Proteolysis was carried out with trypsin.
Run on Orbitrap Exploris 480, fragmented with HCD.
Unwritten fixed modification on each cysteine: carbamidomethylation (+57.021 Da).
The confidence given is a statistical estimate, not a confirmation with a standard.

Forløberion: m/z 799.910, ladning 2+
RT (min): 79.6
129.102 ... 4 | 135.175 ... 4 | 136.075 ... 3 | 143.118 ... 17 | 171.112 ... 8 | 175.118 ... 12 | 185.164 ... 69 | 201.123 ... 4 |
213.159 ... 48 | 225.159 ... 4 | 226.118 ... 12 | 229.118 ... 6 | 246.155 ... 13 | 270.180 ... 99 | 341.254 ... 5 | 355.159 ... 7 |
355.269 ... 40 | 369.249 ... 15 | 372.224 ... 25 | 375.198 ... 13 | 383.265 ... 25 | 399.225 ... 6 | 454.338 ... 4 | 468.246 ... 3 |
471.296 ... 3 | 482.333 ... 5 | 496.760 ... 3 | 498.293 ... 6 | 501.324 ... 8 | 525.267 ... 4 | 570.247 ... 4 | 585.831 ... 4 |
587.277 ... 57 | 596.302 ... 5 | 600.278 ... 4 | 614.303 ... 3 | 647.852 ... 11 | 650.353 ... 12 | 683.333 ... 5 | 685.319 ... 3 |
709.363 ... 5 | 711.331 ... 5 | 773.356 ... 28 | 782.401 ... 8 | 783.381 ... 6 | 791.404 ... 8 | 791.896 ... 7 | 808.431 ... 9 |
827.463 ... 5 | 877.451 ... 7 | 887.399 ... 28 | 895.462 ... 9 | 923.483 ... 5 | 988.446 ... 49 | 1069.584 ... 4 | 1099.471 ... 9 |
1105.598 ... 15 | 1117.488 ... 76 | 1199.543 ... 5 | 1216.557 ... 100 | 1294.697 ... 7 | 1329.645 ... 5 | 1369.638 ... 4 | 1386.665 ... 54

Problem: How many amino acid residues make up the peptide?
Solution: The peptide has 14 residues.

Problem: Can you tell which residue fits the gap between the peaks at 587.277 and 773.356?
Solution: Peak-to-peak difference 186.079; matches tryptophan (W), residue mass 186.079.

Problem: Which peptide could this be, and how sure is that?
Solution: IVGIVETNWPDEAR (prob. 99%)

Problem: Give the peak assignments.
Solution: 143.118 int. GI-28 | 171.112 int. GI | 175.118 y1 | 185.164 a2 | 201.123 int. VE-28 | 213.159 b2 | 229.118 int. VE | 246.155 y2 | 270.180 b3 | 355.269 a4 | 369.249 int. VGIV | 375.198 y3 | 383.265 b4 | 399.225 int. GIVE | 454.338 a5 | 482.333 b5 | 570.247 y5-17 | 587.277 y5 | 685.319 y12-17^2 | 773.356 y6 | 791.404 precursor-17^2 | 887.399 y7 | 988.446 y8 | 1099.471 y9-18 | 1117.488 y9 | 1216.557 y10 | 1329.645 y11 | 1369.638 y12-17 | 1386.665 y12
Likely co-fragmented peptide: VSTVHNAVSPLPQEIQDIVPQK/3 at m/z 800.44, with 372.224 y3 | 709.363 b7 | 808.431 b8 | 827.463 y7 | 895.462 b9 | 1069.584 y9 | 1105.598 b11 | 1294.697 y11